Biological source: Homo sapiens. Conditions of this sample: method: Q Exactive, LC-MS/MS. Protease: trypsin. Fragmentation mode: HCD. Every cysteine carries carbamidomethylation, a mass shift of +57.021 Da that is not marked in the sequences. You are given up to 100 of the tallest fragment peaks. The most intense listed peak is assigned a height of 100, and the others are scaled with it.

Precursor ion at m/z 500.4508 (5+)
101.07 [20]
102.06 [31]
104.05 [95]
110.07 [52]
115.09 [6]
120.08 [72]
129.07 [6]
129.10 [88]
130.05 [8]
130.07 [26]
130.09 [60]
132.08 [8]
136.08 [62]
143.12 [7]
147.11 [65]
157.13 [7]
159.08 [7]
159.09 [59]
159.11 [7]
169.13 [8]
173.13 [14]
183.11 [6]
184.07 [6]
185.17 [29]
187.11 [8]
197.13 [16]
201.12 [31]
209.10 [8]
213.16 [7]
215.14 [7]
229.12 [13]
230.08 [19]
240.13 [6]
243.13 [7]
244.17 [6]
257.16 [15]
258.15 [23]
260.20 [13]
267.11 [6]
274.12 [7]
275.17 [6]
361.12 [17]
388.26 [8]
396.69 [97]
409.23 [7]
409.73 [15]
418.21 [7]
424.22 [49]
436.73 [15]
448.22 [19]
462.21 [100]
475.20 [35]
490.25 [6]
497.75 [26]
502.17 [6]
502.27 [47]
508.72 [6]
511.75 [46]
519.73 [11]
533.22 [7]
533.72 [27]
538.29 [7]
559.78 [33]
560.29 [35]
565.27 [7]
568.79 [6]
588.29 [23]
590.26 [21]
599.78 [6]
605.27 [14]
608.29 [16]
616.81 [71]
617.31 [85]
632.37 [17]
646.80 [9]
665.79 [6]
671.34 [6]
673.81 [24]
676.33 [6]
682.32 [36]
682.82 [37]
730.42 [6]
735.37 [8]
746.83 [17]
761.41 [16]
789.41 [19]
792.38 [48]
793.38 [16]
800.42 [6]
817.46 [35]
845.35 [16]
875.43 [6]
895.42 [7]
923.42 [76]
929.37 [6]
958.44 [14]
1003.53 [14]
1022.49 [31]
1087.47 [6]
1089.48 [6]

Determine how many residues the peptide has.
Residue count: 21.

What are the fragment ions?
101.07 immonium Q, 102.06 immonium E, 104.05 immonium M, 110.07 immonium H, 120.08 immonium F, 129.10 y(1)-H2O, 130.09 y(1)-NH3, 147.11 y(1), 159.08 int SA, 159.09 immonium W, 185.17 int VL-CO, 201.12 int DI-CO, 209.10 b(2), 213.16 int VL, 229.12 int DI, 230.08 int ND, 257.16 y(2)-H2O, 258.15 y(2)-NH3, 267.11 int HE, 274.12 int WS, 275.17 y(2), 361.12 int MND, 388.26 y(3), 396.69 b(7)++, 409.23 y(7)++, 462.21 b(8)++, 475.20 b(4), 502.27 y(8)++, 511.75 b(9)++, 559.78 y(9)++, 588.29 b(5), 608.29 y(10)-NH3++, 616.81 y(10)++, 617.31 y(10)++ isotope, 673.81 y(11)-NH3++, 682.32 y(11)++, 682.82 y(11)++ isotope, 730.42 y(6), 735.37 b(6), 792.38 b(7), 800.42 y(7)-NH3, 817.46 y(7), 923.42 b(8), 1003.53 y(8), 1022.49 b(9)

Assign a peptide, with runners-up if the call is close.
1. AHEHIFGMVLMNDWSARDIQK (confident, 99%)

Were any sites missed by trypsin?
1: after R17.

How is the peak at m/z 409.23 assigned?
The peak at m/z 409.23 is y(7)++: the last 7 residues (SARDIQK), charge 2+.

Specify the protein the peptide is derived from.
Fumarylacetoacetase (FAH, P16930), residues 221 to 241.